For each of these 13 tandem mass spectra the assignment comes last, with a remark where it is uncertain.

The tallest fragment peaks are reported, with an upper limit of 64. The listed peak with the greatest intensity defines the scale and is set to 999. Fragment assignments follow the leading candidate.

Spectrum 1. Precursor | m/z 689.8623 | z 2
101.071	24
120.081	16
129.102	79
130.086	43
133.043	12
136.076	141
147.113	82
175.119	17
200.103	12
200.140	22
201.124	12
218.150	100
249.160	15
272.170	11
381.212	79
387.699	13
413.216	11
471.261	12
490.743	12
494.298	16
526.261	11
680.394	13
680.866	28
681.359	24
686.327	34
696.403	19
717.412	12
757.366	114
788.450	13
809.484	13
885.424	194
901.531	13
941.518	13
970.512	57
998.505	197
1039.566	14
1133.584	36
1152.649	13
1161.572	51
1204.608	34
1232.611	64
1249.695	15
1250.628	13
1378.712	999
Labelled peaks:
147.11: y1
218.15: y2
381.21: y3
494.30: y4
413.22: b3
686.33: b5
757.37: b6
885.42: b7
998.51: b8
1161.57: b9
1232.61: b10
129.10: y1-H2O
130.09: y1-NH3
200.14: y2-H2O
201.12: y2-NH3
970.51: a8
1133.58: a9
1204.61: a10
680.87: prec-H2O 2+
1378.71: prec
200.10: int(AQ)
101.07: immonium Q
133.04: immonium C(cam)
136.08: immonium Y
Interpretation: [Formyl]-IRDC[Carbamidomethyl]LAQLYAK
Confidence: more likely than not, 80%
Other contenders: something unlisted (less likely, 20%)

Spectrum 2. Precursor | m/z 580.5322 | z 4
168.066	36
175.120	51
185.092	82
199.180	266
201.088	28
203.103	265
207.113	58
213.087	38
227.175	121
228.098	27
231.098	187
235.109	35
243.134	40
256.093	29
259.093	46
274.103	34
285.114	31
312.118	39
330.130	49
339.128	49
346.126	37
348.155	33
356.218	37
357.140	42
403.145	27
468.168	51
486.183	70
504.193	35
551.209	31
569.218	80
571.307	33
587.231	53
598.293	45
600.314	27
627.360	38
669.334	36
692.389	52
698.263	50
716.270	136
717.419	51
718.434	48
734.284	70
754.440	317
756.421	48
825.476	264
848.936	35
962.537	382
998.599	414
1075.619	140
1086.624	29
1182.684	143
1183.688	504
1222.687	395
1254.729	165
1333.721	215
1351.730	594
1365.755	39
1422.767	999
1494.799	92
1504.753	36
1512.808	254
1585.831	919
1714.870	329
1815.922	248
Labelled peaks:
175.12: y1
754.44: y4
825.48: y5
962.54: y6
1075.62: y7
1222.69: y8
1351.73: y9
1422.77: y10
1585.83: y11
1714.87: y12
1815.92: y13
231.10: b2
346.13: b3
403.15: b4
504.19: b5
734.28: b7
1333.72: y9-H2O
848.94: y12-H2O 2+
213.09: b2-H2O
486.18: b5-H2O
587.23: b6-H2O
716.27: b7-H2O
203.10: a2
201.09: int(AE)
207.11: int(YA-CO)
235.11: int(YA)
256.09: int(DGT-H2O)
274.10: int(DGT)
348.16: int(AEF)
Interpretation: TEDGTTEYAEFLHAPK[Biotin]KR
Confidence: about even, 55%
Other contenders: TEDGTTEYAEFLHAPKK[Biotin]R (less likely, 35%)
These differ only in where the modification sits.

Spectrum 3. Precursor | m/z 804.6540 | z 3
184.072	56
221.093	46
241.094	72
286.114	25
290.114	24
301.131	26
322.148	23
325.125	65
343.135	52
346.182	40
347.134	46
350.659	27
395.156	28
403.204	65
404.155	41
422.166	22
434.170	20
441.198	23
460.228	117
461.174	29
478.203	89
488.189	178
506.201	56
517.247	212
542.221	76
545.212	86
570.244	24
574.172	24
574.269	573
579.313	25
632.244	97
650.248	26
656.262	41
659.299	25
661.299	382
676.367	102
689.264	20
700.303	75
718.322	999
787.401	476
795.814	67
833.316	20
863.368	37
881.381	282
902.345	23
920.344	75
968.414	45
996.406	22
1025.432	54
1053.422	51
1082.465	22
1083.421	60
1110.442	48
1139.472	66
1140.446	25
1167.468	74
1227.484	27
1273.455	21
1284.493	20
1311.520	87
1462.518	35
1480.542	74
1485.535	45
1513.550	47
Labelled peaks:
346.18: y4
403.20: y5
460.23: y6
517.25: y7
574.27: y8
661.30: y9
718.32: y10
881.38: y11
441.20: y11 2+
968.41: y12
1025.43: y13
1082.47: y14
1139.47: y15
570.24: y15 2+
1311.52: y17
656.26: y17 2+
286.11: b5
343.14: b6
506.20: b7
650.25: b9
1273.46: b16
322.15: y9-H2O 2+
700.30: y10-H2O
350.66: y10-H2O 2+
863.37: y11-H2O
325.13: b6-H2O
488.19: b7-H2O
545.21: b8-H2O
632.24: b9-H2O
689.26: b10-H2O
833.32: b12-H2O
920.34: b13-H2O
1083.42: b14-H2O
1140.45: b15-H2O
1513.55: b20-H2O
478.20: a7
221.09: int(GY)
395.16: int(GSSY)
Interpretation: GGGGGGYGSGGSSYGS[Formyl]GGGSYGSGGGGGGGR
Confidence: more likely than not, 80%
Other contenders: GGGGGGYGSGGSSYGSGGGS[Formyl]YGSGGGGGGGR (less likely, 5%); something unlisted (less likely, 15%)
These differ only in where the modification sits.

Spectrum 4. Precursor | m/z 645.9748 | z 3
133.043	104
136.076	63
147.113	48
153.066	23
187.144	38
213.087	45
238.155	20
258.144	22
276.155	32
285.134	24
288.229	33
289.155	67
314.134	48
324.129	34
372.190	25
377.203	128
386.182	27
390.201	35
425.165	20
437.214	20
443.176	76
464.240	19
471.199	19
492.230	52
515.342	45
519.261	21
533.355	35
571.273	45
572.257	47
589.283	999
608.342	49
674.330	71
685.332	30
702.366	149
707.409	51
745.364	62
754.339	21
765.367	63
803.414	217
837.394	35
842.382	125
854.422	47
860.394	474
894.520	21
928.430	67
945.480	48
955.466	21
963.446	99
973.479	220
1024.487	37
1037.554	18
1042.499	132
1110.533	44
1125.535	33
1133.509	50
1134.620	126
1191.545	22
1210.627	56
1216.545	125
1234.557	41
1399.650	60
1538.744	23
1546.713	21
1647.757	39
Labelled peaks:
147.11: y1
276.16: y2
377.20: y3
492.23: y4
589.28: y5
702.37: y6
803.41: y7
963.45: y8
1191.55: y10
1399.65: y12
1546.71: y13
1647.76: y14
289.16: b2
390.20: b3
674.33: b5
745.36: b6
860.39: b7
973.48: b8
1133.51: b9
1234.56: b10
258.14: y2-H2O
571.27: y5-H2O
572.26: y5-NH3
372.19: b3-H2O
519.26: b4-H2O
842.38: b7-H2O
955.47: b8-H2O
1216.55: b10-H2O
945.48: a8
213.09: int(PD)
285.13: int(FH)
314.13: int(PDT)
324.13: int(HAD)
386.18: int(TFH)
437.21: int(HADI)
443.18: int(PDTE)
471.20: int(FHAD)
133.04: immonium C(cam)
Interpretation: [Formyl]-LFTFHADIC[Carbamidomethyl]TLPDTEK
Confidence: highly likely, 85%
Other contenders: something unlisted (less likely, 15%)

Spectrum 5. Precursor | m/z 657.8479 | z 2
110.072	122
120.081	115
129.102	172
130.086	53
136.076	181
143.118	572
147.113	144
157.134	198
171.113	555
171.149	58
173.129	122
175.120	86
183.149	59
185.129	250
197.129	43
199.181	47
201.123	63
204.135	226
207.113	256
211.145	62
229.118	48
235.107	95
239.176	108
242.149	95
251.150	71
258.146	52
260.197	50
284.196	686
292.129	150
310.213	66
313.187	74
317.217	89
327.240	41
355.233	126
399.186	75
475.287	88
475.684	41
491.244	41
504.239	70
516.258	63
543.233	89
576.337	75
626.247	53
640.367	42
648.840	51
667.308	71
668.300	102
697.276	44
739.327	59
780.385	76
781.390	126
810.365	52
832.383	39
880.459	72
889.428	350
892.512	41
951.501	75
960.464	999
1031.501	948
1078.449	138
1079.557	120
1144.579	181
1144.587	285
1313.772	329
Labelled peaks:
147.11: y1
204.14: y2
317.22: y3
475.29: y5
576.34: y6
889.43: y9
960.46: y10
1031.50: y11
516.26: y11 2+
1144.59: y12
171.11: b2
284.20: b3
355.23: b4
129.10: y1-H2O
130.09: y1-NH3
143.12: a2
327.24: a4
648.84: prec-H2O 2+
157.13: int(LA-CO)
185.13: int(LA)
Interpretation: GILAAD[Dehydrated]ESTGTIGK
Confidence: more likely than not, 75%
Other contenders: GILAADE[Dehydrated]STGTIGK (less likely, 10%); GILAADES[Dehydrated]TGTIGK (less likely, 5%)
These differ only in where the modification sits.

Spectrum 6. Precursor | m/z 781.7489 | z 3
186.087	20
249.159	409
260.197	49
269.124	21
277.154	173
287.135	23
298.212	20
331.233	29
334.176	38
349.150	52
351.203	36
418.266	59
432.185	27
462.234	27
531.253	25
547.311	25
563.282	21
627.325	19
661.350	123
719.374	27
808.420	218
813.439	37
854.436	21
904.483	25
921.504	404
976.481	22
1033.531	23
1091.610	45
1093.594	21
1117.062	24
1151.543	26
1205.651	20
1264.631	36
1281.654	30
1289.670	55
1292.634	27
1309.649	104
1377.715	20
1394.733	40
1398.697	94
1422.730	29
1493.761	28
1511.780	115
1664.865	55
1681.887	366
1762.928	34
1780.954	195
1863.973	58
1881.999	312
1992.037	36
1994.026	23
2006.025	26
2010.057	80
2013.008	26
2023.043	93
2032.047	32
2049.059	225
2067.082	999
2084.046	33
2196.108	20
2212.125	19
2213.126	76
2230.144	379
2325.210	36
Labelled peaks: no ion series assigned
Interpretation: unassigned

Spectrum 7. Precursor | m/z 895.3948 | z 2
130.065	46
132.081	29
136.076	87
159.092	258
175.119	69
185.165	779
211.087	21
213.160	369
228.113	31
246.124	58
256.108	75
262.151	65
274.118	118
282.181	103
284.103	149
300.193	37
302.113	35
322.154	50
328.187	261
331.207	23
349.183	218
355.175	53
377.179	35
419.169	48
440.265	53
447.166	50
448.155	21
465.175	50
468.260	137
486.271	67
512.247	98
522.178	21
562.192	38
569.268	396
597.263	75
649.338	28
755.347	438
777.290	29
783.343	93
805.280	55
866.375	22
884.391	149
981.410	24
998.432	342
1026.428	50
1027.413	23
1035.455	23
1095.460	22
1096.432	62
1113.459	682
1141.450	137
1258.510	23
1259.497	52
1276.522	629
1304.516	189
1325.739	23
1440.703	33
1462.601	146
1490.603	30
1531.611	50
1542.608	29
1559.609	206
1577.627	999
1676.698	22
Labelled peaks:
175.12: y1
262.15: y2
349.18: y3
512.25: y4
569.27: y5
755.35: y6
884.39: y7
998.43: y8
1113.46: y9
1276.52: y10
1462.60: y11
1577.63: y12
1676.70: y13
213.16: b2
328.19: b3
866.38: y7-H2O
981.41: y8-NH3
1096.43: y9-NH3
1258.51: y10-H2O
1259.50: y10-NH3
1559.61: y12-H2O
185.17: a2
300.19: a3
274.12: int(S[Formyl]W-CO)
284.10: int(S[Formyl]W-H2O)
302.11: int(S[Formyl]W)
447.17: int(S[Formyl]WY-H2O)
465.18: int(S[Formyl]WY)
136.08: immonium Y
159.09: immonium W
Interpretation: LVS[Formyl]WYDNEWGYSSR
Confidence: more likely than not, 80%
Other contenders: something unlisted (less likely, 20%)

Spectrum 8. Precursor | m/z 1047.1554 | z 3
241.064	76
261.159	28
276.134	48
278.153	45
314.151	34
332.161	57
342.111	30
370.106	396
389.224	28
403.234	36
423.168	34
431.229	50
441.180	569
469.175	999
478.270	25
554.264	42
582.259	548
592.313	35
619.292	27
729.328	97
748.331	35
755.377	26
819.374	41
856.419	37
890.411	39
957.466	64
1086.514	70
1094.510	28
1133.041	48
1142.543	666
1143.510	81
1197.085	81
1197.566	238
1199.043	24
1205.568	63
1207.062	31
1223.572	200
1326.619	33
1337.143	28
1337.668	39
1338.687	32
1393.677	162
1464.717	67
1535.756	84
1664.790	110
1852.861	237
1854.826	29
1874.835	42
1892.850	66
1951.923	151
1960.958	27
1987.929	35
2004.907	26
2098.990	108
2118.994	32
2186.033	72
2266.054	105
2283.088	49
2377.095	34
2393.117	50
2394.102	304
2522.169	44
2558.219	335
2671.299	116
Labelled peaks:
278.15: y2
478.27: y4
592.31: y5
755.38: y6
856.42: y7
957.47: y8
1086.51: y9
1223.57: y10
1393.68: y12
1464.72: y13
1535.76: y14
1664.79: y15
1852.86: y17
1951.92: y18
2098.99: y19
2186.03: y20
2283.09: y21
2558.22: y23
2671.30: y24
241.06: b2
370.11: b3
469.18: b4
582.26: b5
729.33: b6
1205.57: y10-H2O
1133.04: y21-H2O 2+
2393.12: y22-H2O
2394.10: y22-NH3
1197.57: y22-NH3 2+
1326.62: b12-H2O
2266.05: b21-H2O
342.11: a3
441.18: a4
554.26: a5
261.16: int(LF)
276.13: int(FQ)
314.15: int(PSF-H2O)
332.16: int(PSF)
431.23: int(PSFV)
619.29: int(PSFVGM)
Interpretation: C[Pyro-carbamidomethyl]PEVLFQPSFVGMEAAGIHETTYNSIMK
Confidence: more likely than not, 75%
Other contenders: something unlisted (less likely, 25%)

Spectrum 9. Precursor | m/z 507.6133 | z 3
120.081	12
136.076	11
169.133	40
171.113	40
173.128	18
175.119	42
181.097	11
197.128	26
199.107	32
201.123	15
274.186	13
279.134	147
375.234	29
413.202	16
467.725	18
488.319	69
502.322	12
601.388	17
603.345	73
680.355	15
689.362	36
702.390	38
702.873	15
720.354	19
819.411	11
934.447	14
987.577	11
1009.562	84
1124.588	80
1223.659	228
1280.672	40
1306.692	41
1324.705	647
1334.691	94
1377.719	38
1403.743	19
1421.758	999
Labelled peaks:
175.12: y1
274.19: y2
375.23: y3
488.32: y4
603.35: y5
987.58: y9
1124.59: y10
1223.66: y11
1324.71: y12
1421.76: y13
197.13: b2
720.35: b7
1306.69: y12-H2O
1403.74: y13-H2O
702.87: y13-NH3 2+
169.13: a2
171.11: int(PT-CO)
173.13: int(TV-CO)
181.10: int(PT-H2O)
199.11: int(PT)
201.12: int(TV)
Interpretation: VPTVDVSVVDLTVR and a sodium ion in place of a proton (+21.982 Da), position not fixed by the fragments
Confidence: highly likely, 90%

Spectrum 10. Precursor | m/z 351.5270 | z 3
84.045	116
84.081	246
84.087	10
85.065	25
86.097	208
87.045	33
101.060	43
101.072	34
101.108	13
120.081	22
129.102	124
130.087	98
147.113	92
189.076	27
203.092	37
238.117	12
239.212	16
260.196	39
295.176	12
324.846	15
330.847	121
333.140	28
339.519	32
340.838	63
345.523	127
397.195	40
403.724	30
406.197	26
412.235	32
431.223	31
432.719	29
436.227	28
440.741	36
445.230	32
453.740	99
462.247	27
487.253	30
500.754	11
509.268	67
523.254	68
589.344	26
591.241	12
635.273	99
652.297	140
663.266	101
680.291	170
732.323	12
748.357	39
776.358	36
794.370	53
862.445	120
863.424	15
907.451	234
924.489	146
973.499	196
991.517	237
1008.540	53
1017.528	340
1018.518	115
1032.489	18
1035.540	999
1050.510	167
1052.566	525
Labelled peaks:
147.11: y1
260.20: y2
412.24: y7 2+
680.29: b6
129.10: y1-H2O
130.09: y1-NH3
403.72: y7-NH3 2+
663.27: b6-NH3
776.36: b7-NH3
101.07: a1
652.30: a6
345.52: prec-H2O 3+
1052.57: prec
84.05: immonium Q-NH3
84.08: immonium K-NH3
86.10: immonium L/I
101.11: immonium K
Interpretation: QTALVELLK with a calcium ion in place of two protons (+37.947 Da); the site is not settled
Confidence: about even, 50%
Other contenders: HIQGDELIK (less likely, 10%); something unlisted (about even, 40%)
More than one peptide fits the precursor and some of the fragments.

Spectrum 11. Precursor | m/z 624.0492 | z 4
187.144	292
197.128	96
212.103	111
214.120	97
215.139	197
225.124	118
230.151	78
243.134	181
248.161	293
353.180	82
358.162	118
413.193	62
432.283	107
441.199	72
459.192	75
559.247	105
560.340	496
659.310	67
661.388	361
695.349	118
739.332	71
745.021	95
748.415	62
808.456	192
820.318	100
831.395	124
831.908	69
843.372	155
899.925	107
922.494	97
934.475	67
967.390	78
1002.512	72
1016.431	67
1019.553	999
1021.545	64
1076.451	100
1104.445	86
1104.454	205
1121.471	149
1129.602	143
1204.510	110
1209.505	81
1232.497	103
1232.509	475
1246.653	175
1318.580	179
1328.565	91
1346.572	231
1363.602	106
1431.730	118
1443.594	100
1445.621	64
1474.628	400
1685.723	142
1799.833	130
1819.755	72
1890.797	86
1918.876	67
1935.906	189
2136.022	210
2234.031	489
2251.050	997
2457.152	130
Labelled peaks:
248.16: y2
432.28: y4
560.34: y6
661.39: y7
808.46: y8
922.49: y9
1019.55: y10
1431.73: y13
831.40: y15 2+
899.93: y16 2+
1935.91: y17
2136.02: y19
2251.05: y20
243.13: b2
358.16: b3
1209.51: b10
1346.57: b11
1474.63: b12
1685.72: b14
843.37: b14 2+
230.15: y2-H2O
1002.51: y10-NH3
1129.60: y11-H2O
1918.88: y17-NH3
2234.03: y20-NH3
225.12: b2-H2O
441.20: b4-H2O
1328.57: b11-H2O
215.14: a2
1318.58: a11
212.10: int(PN)
413.19: int(FHQ)
Interpretation: [Formyl]-TLDTVHHDDFHQPNFTGAAITK
Confidence: more likely than not, 70%
Other contenders: T[Formyl]LDTVHHDDFHQPNFTGAAITK (less likely, 15%); something unlisted (less likely, 15%)
These differ only in where the modification sits.

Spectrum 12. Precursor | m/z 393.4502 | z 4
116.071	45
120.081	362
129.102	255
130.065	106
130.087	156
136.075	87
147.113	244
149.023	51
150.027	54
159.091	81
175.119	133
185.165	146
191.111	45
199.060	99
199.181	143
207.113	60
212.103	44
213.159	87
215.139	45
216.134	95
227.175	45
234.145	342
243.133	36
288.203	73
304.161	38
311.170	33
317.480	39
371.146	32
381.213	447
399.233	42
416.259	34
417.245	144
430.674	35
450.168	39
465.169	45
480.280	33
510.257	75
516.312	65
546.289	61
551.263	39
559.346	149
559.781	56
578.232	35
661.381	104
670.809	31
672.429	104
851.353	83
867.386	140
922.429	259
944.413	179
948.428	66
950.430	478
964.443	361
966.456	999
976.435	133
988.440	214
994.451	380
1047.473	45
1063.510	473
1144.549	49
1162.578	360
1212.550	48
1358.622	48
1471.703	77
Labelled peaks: no ion series assigned
Interpretation: no confident match

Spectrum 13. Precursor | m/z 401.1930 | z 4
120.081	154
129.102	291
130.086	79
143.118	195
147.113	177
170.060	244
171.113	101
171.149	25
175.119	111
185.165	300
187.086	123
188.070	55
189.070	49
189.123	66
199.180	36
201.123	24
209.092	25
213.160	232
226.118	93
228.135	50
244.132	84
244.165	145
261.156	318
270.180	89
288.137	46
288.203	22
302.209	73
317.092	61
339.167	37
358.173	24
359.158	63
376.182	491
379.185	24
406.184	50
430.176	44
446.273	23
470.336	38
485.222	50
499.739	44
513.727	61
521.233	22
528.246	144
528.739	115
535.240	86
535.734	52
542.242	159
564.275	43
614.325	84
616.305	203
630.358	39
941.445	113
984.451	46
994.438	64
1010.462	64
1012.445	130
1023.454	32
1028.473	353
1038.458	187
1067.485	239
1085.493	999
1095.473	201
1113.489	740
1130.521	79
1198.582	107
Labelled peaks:
147.11: y1
261.16: y2
376.18: y3
171.11: b2
270.18: b3
1113.49: b11
129.10: y1-H2O
130.09: y1-NH3
244.13: y2-NH3
358.17: y3-H2O
359.16: y3-NH3
1038.46: b10-H2O
1095.47: b11-H2O
143.12: a2
1085.49: a11
120.08: immonium F
Interpretation: AVVQVFEGTSGIDNK + a calcium ion in place of two protons (+37.947 Da) (site open)
Confidence: about even, 40%
Other contenders: something unlisted (about even, 60%)

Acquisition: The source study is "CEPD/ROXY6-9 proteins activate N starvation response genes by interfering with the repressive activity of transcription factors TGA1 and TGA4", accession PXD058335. The sample was prepared from Arabidopsis thaliana. Roots labeled with 150 µM biotin for 1 h; streptavidin bead enrichment of biotinylated proteins, SDS-PAGE in-gel trypsin digest, C18 StageTip cleanup; nanoLC-MS/MS on Q Exactive HF, DDA top10 HCD. Proteolytic enzyme: trypsin. The instrument in this experiment was Q Exactive HF. Fragment m/z values are singly charged equivalents where a charge could be assigned, and as recorded otherwise.